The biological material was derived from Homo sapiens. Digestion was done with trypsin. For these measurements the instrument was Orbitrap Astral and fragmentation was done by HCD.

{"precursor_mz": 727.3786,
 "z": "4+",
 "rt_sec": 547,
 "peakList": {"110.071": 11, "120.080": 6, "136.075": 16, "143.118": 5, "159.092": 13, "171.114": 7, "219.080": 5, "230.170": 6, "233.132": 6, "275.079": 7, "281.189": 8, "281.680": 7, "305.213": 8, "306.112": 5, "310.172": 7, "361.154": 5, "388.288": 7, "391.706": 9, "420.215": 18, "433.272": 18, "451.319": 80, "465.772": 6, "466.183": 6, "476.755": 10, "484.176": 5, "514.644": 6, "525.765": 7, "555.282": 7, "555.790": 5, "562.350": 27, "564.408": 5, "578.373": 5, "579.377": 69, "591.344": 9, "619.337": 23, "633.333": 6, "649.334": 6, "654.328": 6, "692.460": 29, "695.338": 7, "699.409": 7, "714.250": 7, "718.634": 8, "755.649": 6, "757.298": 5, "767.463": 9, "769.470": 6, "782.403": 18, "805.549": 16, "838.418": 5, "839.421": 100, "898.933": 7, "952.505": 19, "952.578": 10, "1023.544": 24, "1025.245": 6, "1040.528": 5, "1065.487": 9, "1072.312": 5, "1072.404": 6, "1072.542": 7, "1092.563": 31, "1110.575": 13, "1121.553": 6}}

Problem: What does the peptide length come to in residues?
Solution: 23 residues long.

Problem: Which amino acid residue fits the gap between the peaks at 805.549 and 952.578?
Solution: Spacing 147.029 -> methionine (M) with oxidation, residue mass 147.035.

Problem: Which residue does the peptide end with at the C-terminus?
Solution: Lysine, written K.

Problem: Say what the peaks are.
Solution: imm(Y) = 136.075, int. GL-CO = 143.118, int. GL = 171.114, int. AM[Oxidation] = 219.080, int. C[Carbamidomethyl]N = 275.079, y2-NH3++ = 281.680, tag ion = 305.213, int. SAM[Oxidation] = 306.112, int. SIC[Carbamidomethyl] = 361.154, b1 = 433.272, y1 = 451.319, y2-NH3 = 562.350, y2 = 579.377, y8++ = 591.344, b3 = 619.337, y3 = 692.460, b4 = 782.403, y4 = 805.549, b5 = 839.421, b6 = 952.505, y5 = 952.578, b7 = 1023.544, b8-H2O = 1092.563, b8 = 1110.575

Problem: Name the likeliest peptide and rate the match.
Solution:
1. [TMTpro]-QGEYGLASIC[Carbamidomethyl]NGGGGASAM[Oxidation]LIQK[TMTpro] - high

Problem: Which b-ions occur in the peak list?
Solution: b1, b3, b4, b5, b6, b7 and b8.

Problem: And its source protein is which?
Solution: Acetyl-CoA acetyltransferase, mitochondrial (ACAT1, P24752), residues 404 to 426.